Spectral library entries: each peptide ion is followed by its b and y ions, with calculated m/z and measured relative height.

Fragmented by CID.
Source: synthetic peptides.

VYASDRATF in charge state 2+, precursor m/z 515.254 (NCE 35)
166.086: 122 "y1+"; 263.139: 398 "b2+"; 267.134: 101 "y2+"; 305.153: 3 "y5++"; 334.176: 144 "b3+"; 338.171: 8 "y3+";
382.190: 8 "b7++"; 384.188: 46 "y7++"; 421.208: 38 "b4+"; 432.714: 220 "b8++"; 536.235: 17 "b5+"; 609.299: 83 "y5+";
692.336: 28 "b6+"; 696.331: 278 "y6+"; 763.373: 135 "b7+"; 767.368: 999 "y7+"; 864.421: 184 "b8+"; 930.432: 38 "y8+"

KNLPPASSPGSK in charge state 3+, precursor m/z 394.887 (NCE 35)
117.576: 4 "y2++"; 122.076: 3 "b2++"; 146.087: 4 "y3++"; 147.113: 100 "y1+"; 194.613: 75 "y4++"; 227.145: 93 "b4++";
234.145: 43 "y2+"; 238.129: 96 "y5++"; 243.145: 46 "b2+"; 275.671: 798 "b5++"; 281.645: 302 "y6++"; 291.166: 83 "y3+";
311.190: 612 "b6++"; 317.164: 618 "y7++"; 354.706: 351 "b7++"; 356.229: 483 "b3+"; 365.690: 129 "y8++"; 388.219: 999 "y4+";
414.217: 321 "y9++"; 453.282: 609 "b4+"; 475.251: 260 "y5+"; 475.259: 260 "b10++"; 518.775: 293 "b11++"; 527.780: 535 "y11++";
550.335: 53 "b5+"; 562.283: 701 "y6+"; 621.372: 177 "b6+"; 633.320: 204 "y7+"; 708.404: 18 "b7+"; 730.373: 64 "y8+";
795.436: 26 "b8+"; 827.426: 7 "y9+"; 892.489: 2 "b9+"

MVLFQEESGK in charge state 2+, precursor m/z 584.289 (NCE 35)
204.134: 33 "y2+"; 231.116: 301 "b2+"; 291.166: 55 "y3+"; 339.159: 1 "y6++"; 344.200: 146 "b3+"; 412.693: 4 "y7++";
420.209: 51 "y4+"; 469.235: 212 "y8++"; 491.269: 77 "b4+"; 518.769: 23 "y9++"; 549.251: 99 "y5+"; 619.327: 42 "b5+";
677.310: 221 "y6+"; 748.370: 24 "b6+"; 824.378: 530 "y7+"; 877.412: 60 "b7+"; 937.463: 999 "y8+"; 964.444: 30 "b8+";
1021.466: 9 "b9+"; 1036.531: 46 "y9+"

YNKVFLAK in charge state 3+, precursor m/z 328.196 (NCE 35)
136.074: 360 "imm(Y)"; 147.113: 178 "y1+"; 166.121: 61 "y3++"; 203.608: 7 "b3++"; 218.150: 253 "y2+"; 253.142: 56 "b4++";
278.114: 77 "b2+"; 289.189: 30 "y5++"; 331.234: 45 "y3+"; 353.237: 320 "y6++"; 383.218: 57 "b6++"; 406.208: 106 "b3+";
410.258: 999 "y7++"; 418.737: 10 "b7++"; 478.302: 471 "y4+"; 505.277: 115 "b4+"; 577.371: 50 "y5+"; 652.345: 26 "b5+";
705.466: 1 "y6+"; 765.429: 1 "b6+"

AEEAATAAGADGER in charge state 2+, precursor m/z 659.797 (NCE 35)
201.087: 40 "b2+"; 304.162: 16 "y2+"; 330.130: 72 "b3+"; 338.156: 8 "y7++"; 361.183: 128 "y3+"; 373.675: 10 "y8++";
401.167: 65 "b4+"; 424.199: 1 "y9++"; 459.717: 3 "y10++"; 472.204: 158 "b5+"; 476.210: 214 "y4+"; 495.236: 1 "y11++";
547.247: 184 "y5+"; 559.757: 104 "y12++"; 573.251: 154 "b6+"; 604.269: 999 "y6+"; 624.279: 6 "y13++"; 644.289: 295 "b7+";
675.306: 799 "y7+"; 715.326: 423 "b8+"; 746.343: 405 "y8+"; 772.347: 97 "b9+"; 843.384: 117 "b10+"; 847.390: 501 "y9+";
918.428: 185 "y10+"; 958.411: 76 "b11+"; 989.465: 89 "y11+"; 1015.433: 19 "b12+"; 1118.507: 39 "y12+"; 1144.475: 35 "b13+";
1247.550: 1 "y13+"